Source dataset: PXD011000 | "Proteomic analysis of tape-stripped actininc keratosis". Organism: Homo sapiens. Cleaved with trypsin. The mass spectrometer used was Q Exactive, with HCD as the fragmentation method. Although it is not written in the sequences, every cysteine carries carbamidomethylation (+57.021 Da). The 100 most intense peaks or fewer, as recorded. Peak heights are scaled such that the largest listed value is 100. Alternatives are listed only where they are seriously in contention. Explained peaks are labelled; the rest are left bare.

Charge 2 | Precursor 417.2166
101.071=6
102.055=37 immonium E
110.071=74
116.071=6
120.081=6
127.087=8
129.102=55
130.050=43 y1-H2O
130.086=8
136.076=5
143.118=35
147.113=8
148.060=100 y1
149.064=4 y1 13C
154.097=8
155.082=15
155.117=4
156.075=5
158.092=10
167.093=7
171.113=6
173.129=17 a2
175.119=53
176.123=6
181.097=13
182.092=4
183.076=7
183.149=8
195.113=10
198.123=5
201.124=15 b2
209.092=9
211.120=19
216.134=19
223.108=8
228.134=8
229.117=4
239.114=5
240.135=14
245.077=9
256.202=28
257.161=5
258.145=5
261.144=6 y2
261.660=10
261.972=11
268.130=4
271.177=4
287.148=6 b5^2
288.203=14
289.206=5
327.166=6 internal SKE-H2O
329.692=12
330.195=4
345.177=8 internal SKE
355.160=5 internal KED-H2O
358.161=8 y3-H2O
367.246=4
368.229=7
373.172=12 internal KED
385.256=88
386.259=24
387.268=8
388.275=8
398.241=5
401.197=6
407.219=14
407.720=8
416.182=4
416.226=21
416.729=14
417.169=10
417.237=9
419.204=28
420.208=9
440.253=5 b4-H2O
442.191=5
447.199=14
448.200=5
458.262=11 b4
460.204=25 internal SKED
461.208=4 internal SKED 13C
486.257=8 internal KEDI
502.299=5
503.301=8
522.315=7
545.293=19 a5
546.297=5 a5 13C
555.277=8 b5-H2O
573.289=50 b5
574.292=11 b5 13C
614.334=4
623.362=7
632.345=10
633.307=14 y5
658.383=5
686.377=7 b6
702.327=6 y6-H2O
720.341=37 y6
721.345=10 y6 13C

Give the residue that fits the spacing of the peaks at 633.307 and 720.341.
A gap of 87.034 fits serine (S), residue mass 87.032.

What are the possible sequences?
1. LSKEDIE, 95%